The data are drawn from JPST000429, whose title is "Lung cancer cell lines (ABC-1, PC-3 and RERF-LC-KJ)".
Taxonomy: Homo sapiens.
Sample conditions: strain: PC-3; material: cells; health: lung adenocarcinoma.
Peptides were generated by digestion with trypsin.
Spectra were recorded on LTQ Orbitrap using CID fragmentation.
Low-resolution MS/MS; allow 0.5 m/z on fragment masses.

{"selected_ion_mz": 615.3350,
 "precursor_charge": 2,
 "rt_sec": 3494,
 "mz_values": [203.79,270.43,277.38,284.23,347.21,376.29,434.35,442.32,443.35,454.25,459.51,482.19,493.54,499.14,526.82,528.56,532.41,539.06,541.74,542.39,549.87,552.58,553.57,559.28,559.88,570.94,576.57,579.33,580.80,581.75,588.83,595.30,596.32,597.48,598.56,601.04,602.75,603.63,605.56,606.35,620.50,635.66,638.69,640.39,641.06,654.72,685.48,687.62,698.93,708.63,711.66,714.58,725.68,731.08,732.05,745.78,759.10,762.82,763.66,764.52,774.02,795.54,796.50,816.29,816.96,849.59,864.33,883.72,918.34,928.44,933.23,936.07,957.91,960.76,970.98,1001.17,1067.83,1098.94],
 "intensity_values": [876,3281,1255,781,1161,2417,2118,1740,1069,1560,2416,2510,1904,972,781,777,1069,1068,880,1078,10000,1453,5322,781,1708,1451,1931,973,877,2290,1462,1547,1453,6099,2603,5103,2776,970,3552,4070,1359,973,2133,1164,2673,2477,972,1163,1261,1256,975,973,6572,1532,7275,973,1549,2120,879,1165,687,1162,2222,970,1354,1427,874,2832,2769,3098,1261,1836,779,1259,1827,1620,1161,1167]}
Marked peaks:
  270.43 b(2)
  347.21 y(3)
  434.35 y(4)
  549.87 b(10)^2+
  553.57 b(4)
  559.28 y(6)-NH3
  576.57 y(6)
  606.35 parent-H2O^2+
  654.72 b(5)
  708.63 b(6)-NH3
  725.68 b(6)
  796.50 b(7)
  883.72 b(8)
  960.76 y(9)
  1098.94 b(10)
Assignment: RIPWTAASSQL - almost certain
Precursor error: -0.8 ppm
Matched intensity: 30%
Cleavages seen: 7 of 10
Species: Homo sapiens
Measured neutral mass: 1228.655 Da
Order not fixed by the main ion series: R1-I2, P3-W4, S9-Q10